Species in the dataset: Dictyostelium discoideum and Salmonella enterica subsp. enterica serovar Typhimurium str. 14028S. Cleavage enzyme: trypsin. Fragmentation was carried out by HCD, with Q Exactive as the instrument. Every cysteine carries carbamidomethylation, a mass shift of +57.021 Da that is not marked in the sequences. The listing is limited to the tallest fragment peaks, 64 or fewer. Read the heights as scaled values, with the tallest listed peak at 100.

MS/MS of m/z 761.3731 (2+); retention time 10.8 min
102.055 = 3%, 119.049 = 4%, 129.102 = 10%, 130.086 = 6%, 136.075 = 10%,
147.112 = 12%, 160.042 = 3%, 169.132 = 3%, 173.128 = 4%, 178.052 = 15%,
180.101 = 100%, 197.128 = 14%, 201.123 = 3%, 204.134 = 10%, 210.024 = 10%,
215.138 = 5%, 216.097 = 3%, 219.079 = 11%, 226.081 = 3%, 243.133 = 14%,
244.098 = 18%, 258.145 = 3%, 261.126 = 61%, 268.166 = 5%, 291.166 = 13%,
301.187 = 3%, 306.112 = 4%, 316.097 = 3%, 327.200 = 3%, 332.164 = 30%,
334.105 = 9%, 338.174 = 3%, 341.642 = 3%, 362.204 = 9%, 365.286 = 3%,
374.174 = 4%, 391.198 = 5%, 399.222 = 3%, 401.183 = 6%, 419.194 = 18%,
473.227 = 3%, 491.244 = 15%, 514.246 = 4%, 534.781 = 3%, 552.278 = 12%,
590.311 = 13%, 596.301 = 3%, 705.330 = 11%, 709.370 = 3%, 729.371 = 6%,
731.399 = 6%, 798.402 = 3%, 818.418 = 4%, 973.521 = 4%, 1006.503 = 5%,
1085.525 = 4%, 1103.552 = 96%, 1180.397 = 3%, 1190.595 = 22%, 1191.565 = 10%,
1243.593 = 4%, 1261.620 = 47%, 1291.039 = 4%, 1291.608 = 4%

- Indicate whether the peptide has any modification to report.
  Yes, the peptide is modified: oxidation on M2.

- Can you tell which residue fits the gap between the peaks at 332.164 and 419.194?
  The observed gap, 87.030, agrees with the residue mass of serine (S), 87.032.

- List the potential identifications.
  1. LM(ox)ASPSTIDVEASGK (99%)

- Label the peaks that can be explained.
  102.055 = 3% [immonium E], 119.049 = 4% [?], 129.102 = 10% [y1-H2O], 130.086 = 6% [y1-NH3], 136.075 = 10% [?],
147.112 = 12% [y1], 160.042 = 3% [?], 169.132 = 3% [?], 173.128 = 4% [?], 178.052 = 15% [?],
180.101 = 100% [?], 197.128 = 14% [b2-CH4SO], 201.123 = 3% [?], 204.134 = 10% [y2], 210.024 = 10% [?],
215.138 = 5% [internal TI], 216.097 = 3% [internal ASG], 219.079 = 11% [internal M(ox)A], 226.081 = 3% [?], 243.133 = 14% [?],
244.098 = 18% [?], 258.145 = 3% [?], 261.126 = 61% [b2], 268.166 = 5% [b3-CH4SO], 291.166 = 13% [y3],
301.187 = 3% [?], 306.112 = 4% [internal M(ox)AS], 316.097 = 3% [?], 327.200 = 3% [?], 332.164 = 30% [b3],
334.105 = 9% [?], 338.174 = 3% [?], 341.642 = 3% [?], 362.204 = 9% [y4], 365.286 = 3% [?],
374.174 = 4% [?], 391.198 = 5% [a4], 399.222 = 3% [internal PSTI], 401.183 = 6% [b4-H2O], 419.194 = 18% [b4],
473.227 = 3% [?], 491.244 = 15% [y5], 514.246 = 4% [internal PSTID], 534.781 = 3% [?], 552.278 = 12% [y11²⁺],
590.311 = 13% [y6], 596.301 = 3% [?], 705.330 = 11% [y7], 709.370 = 3% [?], 729.371 = 6% [prec-CH4SO²⁺],
731.399 = 6% [?], 798.402 = 3% [?], 818.418 = 4% [y8], 973.521 = 4% [?], 1006.503 = 5% [y10],
1085.525 = 4% [?], 1103.552 = 96% [y11], 1180.397 = 3% [?], 1190.595 = 22% [y12], 1191.565 = 10% [?],
1243.593 = 4% [?], 1261.620 = 47% [y13], 1291.039 = 4% [?], 1291.608 = 4% [?]

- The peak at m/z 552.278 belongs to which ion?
  The annotation at m/z 552.278 is y11²⁺, which stands for the last 11 residues (PSTIDVEASGK), charge 2+.

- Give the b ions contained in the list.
  b2, b3 and b4.

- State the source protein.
  Probable serine/threonine-protein kinase DDB_G0292354 (DDB_G0292354, Q54DF7, Dictyostelium discoideum), residues 335 to 349.